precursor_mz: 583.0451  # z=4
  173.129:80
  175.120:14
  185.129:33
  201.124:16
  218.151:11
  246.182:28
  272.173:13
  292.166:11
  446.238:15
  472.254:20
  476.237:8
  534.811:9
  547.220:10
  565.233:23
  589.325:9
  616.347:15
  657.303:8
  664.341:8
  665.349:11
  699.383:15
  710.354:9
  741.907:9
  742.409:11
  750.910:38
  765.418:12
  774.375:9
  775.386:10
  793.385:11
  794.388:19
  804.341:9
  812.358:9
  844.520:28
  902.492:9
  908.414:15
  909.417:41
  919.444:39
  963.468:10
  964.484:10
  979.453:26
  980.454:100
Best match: TVYKGPNC[+71.0371]IEHNEALLEEAK
Probability: 35%
What each peak is: 173.13 [a2], 919.44 [y16^2+], 201.12 [b2], 446.24 [int YKGP], 218.15 [y2], 902.49 [y8], 710.35 [y18^3+], 589.33 [y5], 476.24 [y4]

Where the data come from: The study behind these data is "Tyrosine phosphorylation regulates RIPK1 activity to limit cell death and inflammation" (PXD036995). The sample under study is from Homo sapiens. Conditions of this sample: strain: HEK293T; material: cells; genotype: overexpression of Flag-tagged human RIPK1; treatment: anti-Flag pull-down of Flag-RIPK1; extract: anti-Flag immunoprecipitate, in-gel tryptic digest. The protease here was trypsin. MS instrument: Orbitrap Fusion | fragmentation: HCD.